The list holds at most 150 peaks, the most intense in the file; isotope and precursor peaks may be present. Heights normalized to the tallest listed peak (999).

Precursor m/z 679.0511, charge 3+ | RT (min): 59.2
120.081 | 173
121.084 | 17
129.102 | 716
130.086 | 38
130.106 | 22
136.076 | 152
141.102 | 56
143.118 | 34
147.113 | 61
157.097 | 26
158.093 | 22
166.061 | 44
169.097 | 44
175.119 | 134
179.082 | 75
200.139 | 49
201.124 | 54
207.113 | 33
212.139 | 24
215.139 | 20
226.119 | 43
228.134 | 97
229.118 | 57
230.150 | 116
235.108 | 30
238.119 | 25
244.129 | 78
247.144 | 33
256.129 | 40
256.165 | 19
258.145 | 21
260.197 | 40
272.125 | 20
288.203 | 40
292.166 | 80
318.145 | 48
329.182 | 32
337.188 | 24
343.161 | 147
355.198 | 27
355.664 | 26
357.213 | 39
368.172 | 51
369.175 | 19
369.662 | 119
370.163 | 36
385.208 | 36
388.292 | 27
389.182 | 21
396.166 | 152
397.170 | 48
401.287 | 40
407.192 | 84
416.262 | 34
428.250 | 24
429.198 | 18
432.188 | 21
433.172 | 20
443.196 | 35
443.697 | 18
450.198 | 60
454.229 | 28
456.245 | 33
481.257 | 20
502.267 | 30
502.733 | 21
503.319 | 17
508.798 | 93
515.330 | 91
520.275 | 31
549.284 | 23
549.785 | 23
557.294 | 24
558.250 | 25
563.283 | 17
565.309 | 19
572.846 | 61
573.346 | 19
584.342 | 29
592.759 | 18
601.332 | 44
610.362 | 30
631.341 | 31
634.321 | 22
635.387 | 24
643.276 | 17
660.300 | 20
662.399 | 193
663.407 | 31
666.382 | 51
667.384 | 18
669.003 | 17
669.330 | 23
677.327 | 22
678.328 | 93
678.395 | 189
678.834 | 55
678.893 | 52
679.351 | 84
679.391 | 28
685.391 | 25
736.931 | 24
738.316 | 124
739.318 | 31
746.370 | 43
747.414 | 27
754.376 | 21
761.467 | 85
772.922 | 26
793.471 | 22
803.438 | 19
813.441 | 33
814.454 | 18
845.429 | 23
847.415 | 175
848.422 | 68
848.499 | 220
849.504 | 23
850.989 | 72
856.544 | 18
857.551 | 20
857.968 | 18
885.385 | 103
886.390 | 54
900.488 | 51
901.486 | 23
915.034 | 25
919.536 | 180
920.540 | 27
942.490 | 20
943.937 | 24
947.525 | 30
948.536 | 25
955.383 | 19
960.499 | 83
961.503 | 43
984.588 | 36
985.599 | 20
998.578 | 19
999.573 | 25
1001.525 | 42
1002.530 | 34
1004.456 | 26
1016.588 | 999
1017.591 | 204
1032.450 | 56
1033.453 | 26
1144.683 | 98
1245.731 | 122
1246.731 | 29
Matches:
- [Carbamyl]-YKDINITKPASVFVQLR: near certain
Mods: carbamylation on the N-terminus
Molecular formula: C93H151N25O26
Intensity explained: 51%
Backbone bonds with an ion: 16 of 16
Ion assignments: y9 at 1016.588, y7 at 848.499, y9 iso1 at 1017.591, y5 at 662.399, y8 at 919.536, F immonium at 120.081, Y immonium at 136.076, DIN internal at 343.161, y1 at 175.119, y11 at 1245.731, TK internal at 230.150, y10 at 1144.683, IN internal at 228.134, y9(2+) at 508.798, y4 at 515.330, y6 at 761.467, KD internal at 244.129, a1 at 179.082, y15(2+) at 850.989, y10(2+) at 572.846, b3 at 450.198, DI internal at 229.118, PA-28 internal at 141.102, DI-28 internal at 201.124, IN-28 internal at 200.139, b2-17 at 318.145, PA internal at 169.097, PASVFV internal at 601.332, y2 at 288.203, PAS internal at 256.129, KDI internal at 357.213, y3 at 416.262, DINI internal at 456.245, VF internal at 247.144, NIT internal at 329.182, y5 iso1 at 663.407, PASVF internal at 502.267, y16(3+) at 610.362, y11 iso1 at 1246.731, y8 iso1 at 920.540, PASV internal at 355.198, PAS-18 internal at 238.119, y16(2+) at 915.034, TK-18 internal at 212.139, y13(2+) at 736.931, y7 iso1 at 849.504, b5 at 677.327, y14(2+) at 793.471, y1-17 at 158.093, ASV internal at 258.145, b3-18 at 432.188, IT internal at 215.139, b3-17 at 433.172, b5-17 at 660.300, y10(2+) iso1 at 573.346, y9-18 at 998.578, F immonium iso1 at 121.084, b4 at 563.283

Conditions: Sample organism: Homo sapiens. Cleaved with trypsin. Spectra were acquired by HCD fragmentation.